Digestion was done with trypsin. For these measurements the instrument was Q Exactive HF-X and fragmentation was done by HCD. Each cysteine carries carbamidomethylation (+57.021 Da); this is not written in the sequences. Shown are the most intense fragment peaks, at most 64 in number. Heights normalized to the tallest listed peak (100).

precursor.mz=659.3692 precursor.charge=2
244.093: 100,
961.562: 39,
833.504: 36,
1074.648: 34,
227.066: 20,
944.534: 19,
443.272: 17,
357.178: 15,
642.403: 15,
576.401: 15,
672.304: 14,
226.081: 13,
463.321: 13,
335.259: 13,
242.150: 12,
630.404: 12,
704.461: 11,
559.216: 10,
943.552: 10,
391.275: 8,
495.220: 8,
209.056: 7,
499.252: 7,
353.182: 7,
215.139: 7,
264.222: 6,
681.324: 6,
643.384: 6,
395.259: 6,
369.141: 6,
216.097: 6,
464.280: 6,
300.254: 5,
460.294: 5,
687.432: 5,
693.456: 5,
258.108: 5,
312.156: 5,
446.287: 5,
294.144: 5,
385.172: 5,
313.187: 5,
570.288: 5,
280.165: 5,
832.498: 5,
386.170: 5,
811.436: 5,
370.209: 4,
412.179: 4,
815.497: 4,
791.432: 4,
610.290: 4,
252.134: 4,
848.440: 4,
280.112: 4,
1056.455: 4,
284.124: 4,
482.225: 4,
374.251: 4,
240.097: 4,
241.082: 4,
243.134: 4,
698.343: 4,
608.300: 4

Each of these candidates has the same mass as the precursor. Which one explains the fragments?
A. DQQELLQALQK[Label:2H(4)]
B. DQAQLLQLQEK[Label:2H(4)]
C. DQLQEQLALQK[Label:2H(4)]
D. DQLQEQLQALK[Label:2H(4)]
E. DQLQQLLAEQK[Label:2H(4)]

Answer: D

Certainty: 99%
Fragment matches: {"a2": 216.097, "b2-H2O": 226.081, "b2-NH3": 227.066, "int(QE-H2O)": 240.097, "int(QL)": 242.150, "b2": 244.093, "int(QE)": 258.108, "y2": 264.222, "int(LQA)": 313.187, "y3": 335.259, "b3": 357.178, "int(QLQ)": 370.209, "int(QEQ)": 386.170, "y4-NH3": 446.287, "y4": 463.321, "int(QLQE)": 499.252, "y5": 576.401, "y6-NH3": 687.432, "y6": 704.461, "y7-H2O": 815.497, "y7": 833.504, "y8-H2O": 943.552, "y8-NH3": 944.534, "y8": 961.562, "y9": 1074.648}